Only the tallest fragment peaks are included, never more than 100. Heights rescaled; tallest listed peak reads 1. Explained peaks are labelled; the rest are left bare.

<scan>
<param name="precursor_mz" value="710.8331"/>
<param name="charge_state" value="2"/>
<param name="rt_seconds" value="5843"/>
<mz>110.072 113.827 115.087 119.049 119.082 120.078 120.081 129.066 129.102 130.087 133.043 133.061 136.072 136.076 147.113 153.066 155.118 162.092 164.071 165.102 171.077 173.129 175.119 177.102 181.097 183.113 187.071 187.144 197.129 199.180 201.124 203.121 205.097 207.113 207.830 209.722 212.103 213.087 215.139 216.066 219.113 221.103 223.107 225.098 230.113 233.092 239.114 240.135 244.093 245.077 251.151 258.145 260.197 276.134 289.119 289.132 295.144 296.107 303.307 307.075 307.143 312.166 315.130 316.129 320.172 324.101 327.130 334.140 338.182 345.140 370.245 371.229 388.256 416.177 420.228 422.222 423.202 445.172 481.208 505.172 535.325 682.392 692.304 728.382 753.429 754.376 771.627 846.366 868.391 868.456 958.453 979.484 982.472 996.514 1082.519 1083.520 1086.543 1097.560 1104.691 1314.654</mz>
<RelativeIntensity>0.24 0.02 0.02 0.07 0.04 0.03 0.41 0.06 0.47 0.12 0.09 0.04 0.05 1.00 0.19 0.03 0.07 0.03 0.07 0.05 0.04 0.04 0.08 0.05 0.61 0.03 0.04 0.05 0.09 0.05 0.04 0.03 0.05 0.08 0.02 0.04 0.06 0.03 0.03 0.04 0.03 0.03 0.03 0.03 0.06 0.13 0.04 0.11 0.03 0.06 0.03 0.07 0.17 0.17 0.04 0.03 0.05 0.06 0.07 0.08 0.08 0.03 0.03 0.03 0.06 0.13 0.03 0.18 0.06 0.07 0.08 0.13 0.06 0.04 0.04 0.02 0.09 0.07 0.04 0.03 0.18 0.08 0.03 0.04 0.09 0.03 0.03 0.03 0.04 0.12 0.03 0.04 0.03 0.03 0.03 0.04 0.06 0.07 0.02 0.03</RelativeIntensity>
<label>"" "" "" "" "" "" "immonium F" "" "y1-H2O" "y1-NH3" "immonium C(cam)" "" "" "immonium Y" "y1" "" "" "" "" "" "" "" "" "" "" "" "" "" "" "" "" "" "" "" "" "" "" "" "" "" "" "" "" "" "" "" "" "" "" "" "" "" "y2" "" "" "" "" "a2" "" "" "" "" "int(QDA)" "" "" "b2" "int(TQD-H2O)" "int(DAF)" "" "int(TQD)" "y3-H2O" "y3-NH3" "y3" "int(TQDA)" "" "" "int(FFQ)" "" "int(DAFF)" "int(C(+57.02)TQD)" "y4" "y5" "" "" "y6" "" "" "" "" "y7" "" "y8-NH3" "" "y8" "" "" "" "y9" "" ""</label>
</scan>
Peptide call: YC(+57.02)TQDAFFQIK
ID confidence: 99%
Also possible: -
Molecular formula: C65H93N15O19S
Monoisotopic mass: 1419.6493 Da
Precursor error: +1.7 ppm
Explained intensity: 49%
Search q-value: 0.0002
From protein: Delta(3,5)-Delta(2,4)-dienoyl-CoA isomerase, mitochondrial (Ech1, O35459)
Protein positions: 185-195
Organism: Mus musculus
Neutral mass: 1419.652 Da
Residues whose order the peaks leave open: Y1-C2

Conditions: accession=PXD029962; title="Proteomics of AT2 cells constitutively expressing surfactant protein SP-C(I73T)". The sample was obtained from Mus musculus. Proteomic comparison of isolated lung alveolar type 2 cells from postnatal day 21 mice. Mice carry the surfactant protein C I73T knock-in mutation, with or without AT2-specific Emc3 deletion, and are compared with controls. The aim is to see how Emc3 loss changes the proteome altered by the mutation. Experimental condition: strain: C57BL/6J; material: isolated lung alveolar type 2 cells; genotype: Sftpc I73T knock-in with Emc3 deletion in AT2 cells (I73T/CreERT;Emc3 flox/flox). Enzymatic digestion was performed using trypsin. The instrument in this experiment was Q Exactive HF; ions were fragmented by HCD.